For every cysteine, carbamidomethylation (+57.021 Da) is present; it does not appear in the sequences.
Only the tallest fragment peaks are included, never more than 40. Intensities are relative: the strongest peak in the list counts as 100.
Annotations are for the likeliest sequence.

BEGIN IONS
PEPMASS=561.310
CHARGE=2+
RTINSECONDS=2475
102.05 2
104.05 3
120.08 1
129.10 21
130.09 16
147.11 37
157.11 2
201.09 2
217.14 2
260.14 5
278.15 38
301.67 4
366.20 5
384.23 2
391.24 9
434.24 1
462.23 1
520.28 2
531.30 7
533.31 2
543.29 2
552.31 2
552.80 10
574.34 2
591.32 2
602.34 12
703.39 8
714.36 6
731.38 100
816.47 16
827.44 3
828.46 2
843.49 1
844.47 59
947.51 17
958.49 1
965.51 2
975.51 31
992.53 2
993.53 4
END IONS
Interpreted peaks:
mz,ion
147.11,y1 +K
278.15,y2 +M
391.24,y3 +I
520.28,y4 +E
591.32,y5 +A
965.51,y8 +NLF
384.23,b3 +RNL
531.30,b4 +F
602.34,b5 +A
301.67,b5(2+)
731.38,b6 +E
366.20,b6(2+)
844.47,b7 +I
975.51,b8 +M
129.10,y1-18
130.09,y1-17
260.14,y2-18
714.36,b6-17
827.44,b7-17
958.49,b8-17
574.34,a5
703.39,a6
816.47,a7
947.51,a8
552.31,precursor-18(2+)
552.80,precursor-17(2+)
201.09,internal AE
102.05,imm E
104.05,imm M
120.08,imm F
Top candidate: RNLFAEIMK (0.99)
Formula: C50H84N14O13S | Backbone bonds with an ion: 7 of 8 | Observed mass: 1120.605 Da | Residues whose order the peaks leave open: N2-L3

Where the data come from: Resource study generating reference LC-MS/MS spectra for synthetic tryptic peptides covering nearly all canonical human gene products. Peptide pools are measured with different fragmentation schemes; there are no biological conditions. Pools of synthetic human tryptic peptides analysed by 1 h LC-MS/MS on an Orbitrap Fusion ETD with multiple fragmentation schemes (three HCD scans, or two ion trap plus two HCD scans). The sample: run type: standard. Ion dissociation was performed by HCD. Material: synthetic peptides.